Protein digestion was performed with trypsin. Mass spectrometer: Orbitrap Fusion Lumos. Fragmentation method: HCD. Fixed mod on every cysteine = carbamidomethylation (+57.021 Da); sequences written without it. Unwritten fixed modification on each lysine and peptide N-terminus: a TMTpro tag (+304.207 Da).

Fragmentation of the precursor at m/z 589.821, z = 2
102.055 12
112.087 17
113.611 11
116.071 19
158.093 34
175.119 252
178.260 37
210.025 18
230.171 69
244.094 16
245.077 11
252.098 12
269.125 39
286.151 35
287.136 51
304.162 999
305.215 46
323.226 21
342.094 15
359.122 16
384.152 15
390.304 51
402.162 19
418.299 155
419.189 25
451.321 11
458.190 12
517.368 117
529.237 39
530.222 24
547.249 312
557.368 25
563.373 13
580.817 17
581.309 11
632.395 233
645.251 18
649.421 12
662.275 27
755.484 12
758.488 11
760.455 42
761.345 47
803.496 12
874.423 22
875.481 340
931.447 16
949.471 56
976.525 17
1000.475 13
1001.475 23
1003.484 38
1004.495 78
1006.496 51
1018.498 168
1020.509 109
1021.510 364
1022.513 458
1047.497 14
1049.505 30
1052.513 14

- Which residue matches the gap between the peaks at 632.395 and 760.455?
  The peaks are 128.060 apart, matching glutamine (Q) with residue mass 128.059.

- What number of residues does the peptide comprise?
  Peptide length = 7 residues.

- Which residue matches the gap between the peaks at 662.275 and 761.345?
  The spacing comes out at 99.070. That corresponds to valine (V), residue mass 99.068.

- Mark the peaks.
  304.16 y2
875.48 b5
547.25 y4
175.12 y1
632.40 b3
418.30 b1
517.37 b2
287.14 y2-NH3
390.30 a1
761.35 y6
305.22 intact tag
760.46 b4
529.24 y4-H2O
286.15 y2-H2O
158.09 y1-NH3
662.28 y5
419.19 y3
530.22 y4-NH3
402.16 y3-NH3
645.25 y5-NH3
112.09 Imm-R-NH3
580.82 prec-H2O^2
359.12 internal DQD
244.09 internal DQ
102.06 Imm-E
458.19 internal VDQD
245.08 internal DE
581.31 prec-NH3^2

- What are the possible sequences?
  LVDQDER
Estimated confidence: high, 99%

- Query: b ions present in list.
  b1, b2, b3, b4 and b5.

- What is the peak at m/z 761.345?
  The signal at m/z 761.345 is annotated y6: the last 6 residues (VDQDER), charge 1+.

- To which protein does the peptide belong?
  Complement factor I (Cfi, Q61129), residues 134 to 140.

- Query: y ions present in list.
  y1, y2, y3, y4, y5 and y6.